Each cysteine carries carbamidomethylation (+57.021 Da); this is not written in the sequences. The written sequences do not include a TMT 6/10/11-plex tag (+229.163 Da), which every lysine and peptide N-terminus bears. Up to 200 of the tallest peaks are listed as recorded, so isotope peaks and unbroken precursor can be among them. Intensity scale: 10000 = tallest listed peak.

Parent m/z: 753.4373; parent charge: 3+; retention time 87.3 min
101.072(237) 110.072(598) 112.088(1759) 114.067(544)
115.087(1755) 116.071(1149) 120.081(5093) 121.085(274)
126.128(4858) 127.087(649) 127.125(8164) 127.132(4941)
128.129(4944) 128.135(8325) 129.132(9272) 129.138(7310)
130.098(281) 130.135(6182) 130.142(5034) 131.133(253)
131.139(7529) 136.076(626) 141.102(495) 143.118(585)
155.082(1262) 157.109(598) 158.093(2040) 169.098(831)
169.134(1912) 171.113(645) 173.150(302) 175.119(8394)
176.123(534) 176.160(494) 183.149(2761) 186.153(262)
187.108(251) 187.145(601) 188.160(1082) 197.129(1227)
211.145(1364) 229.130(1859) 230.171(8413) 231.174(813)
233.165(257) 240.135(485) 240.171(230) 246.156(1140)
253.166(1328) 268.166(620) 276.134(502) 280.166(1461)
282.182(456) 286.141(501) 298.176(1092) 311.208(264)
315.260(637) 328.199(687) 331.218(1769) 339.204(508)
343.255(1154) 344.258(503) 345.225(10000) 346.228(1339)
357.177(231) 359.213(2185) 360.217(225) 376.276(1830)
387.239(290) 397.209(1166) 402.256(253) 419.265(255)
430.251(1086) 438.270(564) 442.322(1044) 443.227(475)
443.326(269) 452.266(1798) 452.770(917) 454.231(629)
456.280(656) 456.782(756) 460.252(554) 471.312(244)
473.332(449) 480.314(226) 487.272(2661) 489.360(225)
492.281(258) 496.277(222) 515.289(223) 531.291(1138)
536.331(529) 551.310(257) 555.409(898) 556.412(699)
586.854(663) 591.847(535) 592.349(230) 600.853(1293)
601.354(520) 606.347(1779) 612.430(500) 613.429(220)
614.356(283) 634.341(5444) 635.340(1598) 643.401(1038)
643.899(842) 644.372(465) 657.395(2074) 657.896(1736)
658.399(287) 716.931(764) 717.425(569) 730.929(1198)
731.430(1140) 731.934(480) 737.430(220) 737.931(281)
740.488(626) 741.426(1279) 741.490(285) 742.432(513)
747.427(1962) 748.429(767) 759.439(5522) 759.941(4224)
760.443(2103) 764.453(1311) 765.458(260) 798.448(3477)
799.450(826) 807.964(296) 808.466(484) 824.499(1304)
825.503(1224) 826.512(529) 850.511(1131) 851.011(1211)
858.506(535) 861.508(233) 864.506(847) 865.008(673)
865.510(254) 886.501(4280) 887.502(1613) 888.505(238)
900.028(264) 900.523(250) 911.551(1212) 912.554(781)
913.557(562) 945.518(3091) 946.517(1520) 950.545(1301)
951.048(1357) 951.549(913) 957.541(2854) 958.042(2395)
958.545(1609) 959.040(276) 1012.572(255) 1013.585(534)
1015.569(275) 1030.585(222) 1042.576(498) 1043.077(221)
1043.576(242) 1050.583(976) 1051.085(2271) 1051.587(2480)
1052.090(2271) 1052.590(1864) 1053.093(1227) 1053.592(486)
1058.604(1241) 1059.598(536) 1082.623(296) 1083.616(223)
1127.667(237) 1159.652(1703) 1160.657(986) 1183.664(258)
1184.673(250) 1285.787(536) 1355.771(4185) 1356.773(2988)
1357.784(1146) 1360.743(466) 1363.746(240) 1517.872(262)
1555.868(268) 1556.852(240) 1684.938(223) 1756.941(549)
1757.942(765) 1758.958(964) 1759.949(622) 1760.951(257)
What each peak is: 175.119 [y1], 246.156 [y2], 345.225 [y3], 460.252 [y4], 531.291 [y5], 644.372 [y6], 741.426 [y7], 798.448 [y8], 945.518 [y9], 1058.604 [y10], 1159.652 [y11], 1355.771 [y13], 950.545 [y18(2+)], 359.213 [b1], 430.251 [b2], 487.272 [b3], 634.341 [b4], 747.427 [b5], 452.266 [b6(2+)], 600.853 [b9(2+)], 657.395 [b10(2+)], 730.929 [b11(2+)], 1517.872 [b12], 759.439 [b12(2+)], 807.964 [b13(2+)], 864.506 [b14(2+)], 900.028 [b15(2+)], 957.541 [b16(2+)], 157.109 [y1-H2O], 158.093 [y1-NH3], 229.130 [y2-NH3], 328.199 [y3-NH3], 443.227 [y4-NH3], 492.281 [b7-NH3(2+)], 1082.623 [b8-NH3], 1183.664 [b9-NH3], 591.847 [b9-H2O(2+)], 331.218 [a1], 402.256 [a2], 606.347 [a4], 127.087 [int. GP-CO], 143.118 [int. VA-CO], 155.082 [int. GP], 169.134 [int. PV-CO], 171.113 [int. VA], 183.149 [int. PI-CO], 197.129 [int. PV], 211.145 [int. PI], 268.166 [int. GPI], 276.134 [int. AGF], 280.166 [int. PVT-H2O], 282.182 [int. PIA], 286.141 [int. ADV], 298.176 [int. PVT], 339.204 [int. GPIA], 357.177 [int. ADVA], 397.209 [int. PIAD], 496.277 [int. PIADV], 112.088 [immonium R-NH3], 120.081 [immonium F], 230.171 [whole tag], 126.128 [reporter], 127.125 [reporter], 127.132 [reporter], 128.129 [reporter], 128.135 [reporter], 129.132 [reporter], 129.138 [reporter], 130.135 [reporter], 130.142 [reporter], 131.133 [reporter], 131.139 [reporter], 121.085 [immonium F M+1], 176.123 [y1 M+1], 231.174 [whole tag M+1], 346.228 [y3 M+1], 360.217 [b1 M+1], 452.770 [b6(2+) M+1], 592.349 [b9-H2O(2+) M+1], 601.354 [b9(2+) M+1], 635.340 [b4 M+1], 657.896 [b10(2+) M+1], 658.399 [b10(2+) M+2], 731.430 [b11(2+) M+1], 731.934 [b11(2+) M+2], 742.432 [y7 M+1], 748.429 [b5 M+1], 759.941 [b12(2+) M+1], 760.443 [b12(2+) M+2], 799.450 [y8 M+1], 808.466 [b13(2+) M+1], 865.008 [b14(2+) M+1], 865.510 [b14(2+) M+2], 900.523 [b15(2+) M+1], 946.517 [y9 M+1], 951.048 [y18(2+) M+1], 951.549 [y18(2+) M+2], 958.042 [b16(2+) M+1], 958.545 [b16(2+) M+2], 959.040 [b16(2+) M+3], 1160.657 [y11 M+1], 1184.673 [b9-NH3 M+1], 1356.773 [y13 M+1], 1357.784 [y13 M+2]
Hits:
- EAGFLRPVTIFGPIADVAR (confident)
Molecular formula: C102[13C]4H169N26[15N]O27
Calculated mass: 2257.2786 Da
Precursor error: +5.1 ppm
Matched intensity: 76%
Source protein: Tight junction protein 1 (Tjp1, P39447)
Location: 640-658
Measured neutral mass: 2257.290 Da
Stretches of unproven order: P7-V8

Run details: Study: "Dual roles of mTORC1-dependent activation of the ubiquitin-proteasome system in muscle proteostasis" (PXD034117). Sample from Mus musculus. The peptides come from proteins digested with trypsin. Tandem mass spectra were obtained on Q Exactive HF.